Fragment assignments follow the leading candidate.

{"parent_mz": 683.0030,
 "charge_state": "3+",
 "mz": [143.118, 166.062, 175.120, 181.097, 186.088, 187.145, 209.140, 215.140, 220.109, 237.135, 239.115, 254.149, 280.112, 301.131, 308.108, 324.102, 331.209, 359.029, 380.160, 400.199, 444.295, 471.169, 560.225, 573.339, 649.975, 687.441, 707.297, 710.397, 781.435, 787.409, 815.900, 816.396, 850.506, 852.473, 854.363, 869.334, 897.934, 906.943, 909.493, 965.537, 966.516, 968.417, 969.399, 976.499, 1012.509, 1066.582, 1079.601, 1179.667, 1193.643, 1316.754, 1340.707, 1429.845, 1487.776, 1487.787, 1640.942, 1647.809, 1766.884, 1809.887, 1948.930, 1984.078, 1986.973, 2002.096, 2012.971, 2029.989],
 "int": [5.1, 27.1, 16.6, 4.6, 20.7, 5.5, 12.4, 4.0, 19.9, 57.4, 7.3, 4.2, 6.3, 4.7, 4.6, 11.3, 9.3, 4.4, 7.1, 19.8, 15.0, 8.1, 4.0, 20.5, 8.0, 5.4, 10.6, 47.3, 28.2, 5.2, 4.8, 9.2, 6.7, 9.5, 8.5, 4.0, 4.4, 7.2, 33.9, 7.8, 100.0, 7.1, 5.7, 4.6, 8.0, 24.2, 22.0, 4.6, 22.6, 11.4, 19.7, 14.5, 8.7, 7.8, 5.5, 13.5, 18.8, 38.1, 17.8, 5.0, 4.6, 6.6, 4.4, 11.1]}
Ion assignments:
m/z 175.120: y1
m/z 331.209: y3
m/z 444.295: y4
m/z 573.339: y5
m/z 710.397: y6
m/z 781.435: y7
m/z 852.473: y8
m/z 909.493: y9
m/z 966.516: y10
m/z 1079.601: y11
m/z 1193.643: y12
m/z 1340.707: y13
m/z 1487.776: y14
m/z 1647.809: y15
m/z 237.135: b2
m/z 400.199: b3
m/z 560.225: b4
m/z 707.297: b5
m/z 854.363: b6
m/z 968.417: b7
m/z 815.900: y15-NH3^2+
m/z 209.140: a2
m/z 186.088: internal GGA
m/z 280.112: internal C[+57.0215]F-CO
m/z 301.131: internal HY
m/z 308.108: internal C[+57.0215]F
m/z 324.102: internal YC[+57.0215]
m/z 471.169: internal YC[+57.0215]F
m/z 816.396: y15-NH3^2+ 13C
Proposed peptides:
  VHYC[+57.0215]FFNLGGAAHEIGVR (prob. 0.99)
Formula: C93H135N27O24S
Theoretical neutral mass: 2045.9894 Da
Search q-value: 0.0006
Residues the ladder does not order: V1-H2, G16-V17

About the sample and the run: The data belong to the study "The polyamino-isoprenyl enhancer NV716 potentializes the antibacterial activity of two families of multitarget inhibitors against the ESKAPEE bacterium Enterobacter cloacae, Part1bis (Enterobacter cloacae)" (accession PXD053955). The biological material was derived from Enterobacter cloacae. Enzymatic digestion was performed using trypsin. Instrument for these spectra: Q Exactive Plus. The software merged each recognised isotope cluster into one peak at charge 1.